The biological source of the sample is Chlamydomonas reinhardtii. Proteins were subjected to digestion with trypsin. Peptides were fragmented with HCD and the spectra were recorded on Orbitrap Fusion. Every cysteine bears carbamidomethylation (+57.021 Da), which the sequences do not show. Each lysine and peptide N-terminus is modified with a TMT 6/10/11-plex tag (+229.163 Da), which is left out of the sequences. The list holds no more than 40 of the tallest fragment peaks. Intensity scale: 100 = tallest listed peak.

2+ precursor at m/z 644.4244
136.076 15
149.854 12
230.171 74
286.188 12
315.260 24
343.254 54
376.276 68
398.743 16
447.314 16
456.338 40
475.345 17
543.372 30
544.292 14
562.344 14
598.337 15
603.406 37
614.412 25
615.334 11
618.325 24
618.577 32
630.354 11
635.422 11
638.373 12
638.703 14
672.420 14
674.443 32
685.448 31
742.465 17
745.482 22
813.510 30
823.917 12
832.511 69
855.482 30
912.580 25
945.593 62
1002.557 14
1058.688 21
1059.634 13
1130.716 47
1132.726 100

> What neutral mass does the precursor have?
1286.834 Da. Working: subtract the proton mass 1.00728 from the m/z, then multiply by 2.

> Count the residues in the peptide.
Its length is 9 residues.

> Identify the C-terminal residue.
Lysine, K.

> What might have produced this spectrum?
LLSAAGAVK (prob. 0.99)

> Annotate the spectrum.
| m/z | ion |
|---|---|
| 376.28 | y1 +K |
| 475.35 | y2 +V |
| 603.41 | y4 +GA |
| 674.44 | y5 +A |
| 745.48 | y6 +A |
| 832.51 | y7 +S |
| 945.59 | y8 +L |
| 343.25 | b1 +L |
| 456.34 | b2 +L |
| 543.37 | b3 +S |
| 614.41 | b4 +A |
| 685.45 | b5 +A |
| 742.47 | b6 +G |
| 813.51 | b7 +A |
| 912.58 | b8 +V |
| 315.26 | a1 |
| 635.42 | prec-H2O(2+) |
| 230.17 | intact tag |

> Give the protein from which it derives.
Uncharacterized protein (CHLRE_09g392867v5, A0A2K3DCH9), residues 18 to 26; the same sequence is also encoded elsewhere (other genes: 1).

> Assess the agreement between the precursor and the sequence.
By calculation the m/z is 644.4237, which means an error of +1.1 ppm.